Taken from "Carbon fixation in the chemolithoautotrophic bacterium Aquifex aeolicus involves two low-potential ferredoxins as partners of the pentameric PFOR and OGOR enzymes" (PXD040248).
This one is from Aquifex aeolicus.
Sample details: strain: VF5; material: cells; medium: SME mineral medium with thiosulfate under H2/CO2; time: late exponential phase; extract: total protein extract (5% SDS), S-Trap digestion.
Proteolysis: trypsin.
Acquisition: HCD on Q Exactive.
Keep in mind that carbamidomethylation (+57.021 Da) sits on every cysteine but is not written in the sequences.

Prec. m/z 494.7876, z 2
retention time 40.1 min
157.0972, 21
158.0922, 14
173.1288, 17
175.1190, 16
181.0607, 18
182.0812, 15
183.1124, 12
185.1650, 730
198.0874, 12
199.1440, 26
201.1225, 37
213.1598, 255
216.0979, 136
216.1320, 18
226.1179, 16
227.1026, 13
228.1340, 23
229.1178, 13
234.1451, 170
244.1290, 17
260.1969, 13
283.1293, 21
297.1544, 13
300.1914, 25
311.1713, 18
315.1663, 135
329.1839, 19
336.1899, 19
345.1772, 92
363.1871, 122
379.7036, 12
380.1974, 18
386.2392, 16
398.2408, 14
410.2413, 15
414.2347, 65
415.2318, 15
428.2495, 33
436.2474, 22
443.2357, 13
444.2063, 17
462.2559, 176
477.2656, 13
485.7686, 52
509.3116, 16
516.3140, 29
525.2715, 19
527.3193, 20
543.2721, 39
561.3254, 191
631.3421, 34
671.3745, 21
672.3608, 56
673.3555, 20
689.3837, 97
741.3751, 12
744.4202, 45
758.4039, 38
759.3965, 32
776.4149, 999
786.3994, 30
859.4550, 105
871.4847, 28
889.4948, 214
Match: VLSQVVESK
Reliability: confident
Lower-ranked matches: nothing close
Matched intensity: 85%
Bond coverage: 7 of 8
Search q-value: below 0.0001
Taxon: Aquifex aeolicus
Order taken from the database: S8-K9
Ions assigned:
157.0972, 21 (unknown)
158.0922, 14 (unknown)
173.1288, 17 (internal LS-CO)
175.1190, 16 (unknown)
181.0607, 18 (unknown)
182.0812, 15 (unknown)
183.1124, 12 (internal LS-H2O)
185.1650, 730 (a2)
198.0874, 12 (internal SQ-H2O)
199.1440, 26 (internal VV)
201.1225, 37 (internal LS)
213.1598, 255 (b2)
216.0979, 136 (internal SQ)
216.1320, 18 (y2-H2O)
226.1179, 16 (unknown)
227.1026, 13 (unknown)
228.1340, 23 (internal QV)
229.1178, 13 (internal VE)
234.1451, 170 (y2)
244.1290, 17 (unknown)
260.1969, 13 (unknown)
283.1293, 21 (unknown)
297.1544, 13 (internal SQV-H2O)
300.1914, 25 (b3)
311.1713, 18 (internal LSQ-H2O)
315.1663, 135 (internal SQV)
329.1839, 19 (internal LSQ)
336.1899, 19 (y6-H2O^2+)
345.1772, 92 (y3-H2O)
363.1871, 122 (y3)
379.7036, 12 (y7-H2O^2+)
380.1974, 18 (y7-NH3^2+)
386.2392, 16 (unknown)
398.2408, 14 (unknown)
410.2413, 15 (b4-H2O)
414.2347, 65 (internal SQVV)
415.2318, 15 (unknown)
428.2495, 33 (b4)
436.2474, 22 (y8-H2O^2+)
443.2357, 13 (unknown)
444.2063, 17 (unknown)
462.2559, 176 (y4)
477.2656, 13 (unknown)
485.7686, 52 (unknown)
509.3116, 16 (b5-H2O)
516.3140, 29 (unknown)
525.2715, 19 (unknown)
527.3193, 20 (b5)
543.2721, 39 (unknown)
561.3254, 191 (y5)
631.3421, 34 (unknown)
671.3745, 21 (y6-H2O)
672.3608, 56 (y6-NH3)
673.3555, 20 (unknown)
689.3837, 97 (y6)
741.3751, 12 (unknown)
744.4202, 45 (unknown)
758.4039, 38 (y7-H2O)
759.3965, 32 (unknown)
776.4149, 999 (y7)
786.3994, 30 (unknown)
859.4550, 105 (unknown)
871.4847, 28 (y8-H2O)
889.4948, 214 (y8)